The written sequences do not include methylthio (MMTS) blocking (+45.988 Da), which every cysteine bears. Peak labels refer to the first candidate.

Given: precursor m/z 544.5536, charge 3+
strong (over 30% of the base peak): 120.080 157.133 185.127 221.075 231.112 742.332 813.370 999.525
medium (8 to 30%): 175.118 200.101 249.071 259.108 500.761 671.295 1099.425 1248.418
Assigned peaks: 175.12 y1 +R; 671.30 y5; 742.33 y6 +A; 813.37 y7 +A; 1099.43 y9 +CH; 1248.42 y10 +C; 185.13 b2 +IA; 157.13 a2; 200.10 int(AQ); 120.08 imm F
First choice: IAAQCCHAALSCFR (confident, 99%)
Formula: C65H106N20O17S6 | Calculated monoisotopic mass: 1630.6369 Da | Precursor mass error: +1.3 ppm | Backbone bonds with an ion: 7 of 13 | Protein match: Peptidyl-tRNA hydrolase 2 (PTH2, P34222) | Protein positions: 105-118 | Organism: Saccharomyces cerevisiae | Measured neutral mass: 1630.639 Da

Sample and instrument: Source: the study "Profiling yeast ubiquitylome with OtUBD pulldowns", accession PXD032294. Biological source: Saccharomyces cerevisiae. Recorded for this sample: material: whole cell lysate, affinity pulldown eluate; medium: YPD; time: mid-exponential phase. For digestion, trypsin was used. MS/MS acquired on Q Exactive.